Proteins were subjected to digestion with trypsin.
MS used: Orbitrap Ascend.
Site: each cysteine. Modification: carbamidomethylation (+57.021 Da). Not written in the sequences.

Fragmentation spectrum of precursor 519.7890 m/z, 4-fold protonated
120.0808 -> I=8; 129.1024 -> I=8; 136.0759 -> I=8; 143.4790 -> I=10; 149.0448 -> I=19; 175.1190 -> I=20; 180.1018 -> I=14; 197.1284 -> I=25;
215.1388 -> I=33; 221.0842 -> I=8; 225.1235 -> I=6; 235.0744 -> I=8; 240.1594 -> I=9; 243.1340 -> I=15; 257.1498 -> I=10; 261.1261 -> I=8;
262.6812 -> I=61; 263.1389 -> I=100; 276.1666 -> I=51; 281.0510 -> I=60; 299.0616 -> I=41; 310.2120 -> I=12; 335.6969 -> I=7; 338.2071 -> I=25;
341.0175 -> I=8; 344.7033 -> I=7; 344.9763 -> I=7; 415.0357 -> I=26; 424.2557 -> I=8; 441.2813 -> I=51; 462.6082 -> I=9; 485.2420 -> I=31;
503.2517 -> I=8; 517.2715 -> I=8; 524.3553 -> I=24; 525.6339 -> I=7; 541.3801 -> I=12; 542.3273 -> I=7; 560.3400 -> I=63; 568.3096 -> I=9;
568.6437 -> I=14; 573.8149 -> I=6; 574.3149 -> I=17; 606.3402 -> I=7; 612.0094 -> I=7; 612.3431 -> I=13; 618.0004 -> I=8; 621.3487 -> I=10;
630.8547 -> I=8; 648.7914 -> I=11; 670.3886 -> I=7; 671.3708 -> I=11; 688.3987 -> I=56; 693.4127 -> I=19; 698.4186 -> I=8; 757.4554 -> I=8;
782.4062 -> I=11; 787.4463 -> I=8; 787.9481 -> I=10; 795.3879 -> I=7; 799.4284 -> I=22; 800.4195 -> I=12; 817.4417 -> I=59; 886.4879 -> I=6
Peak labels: no assignments
Best match: no peptide assigned
Observed mass: 2075.127 Da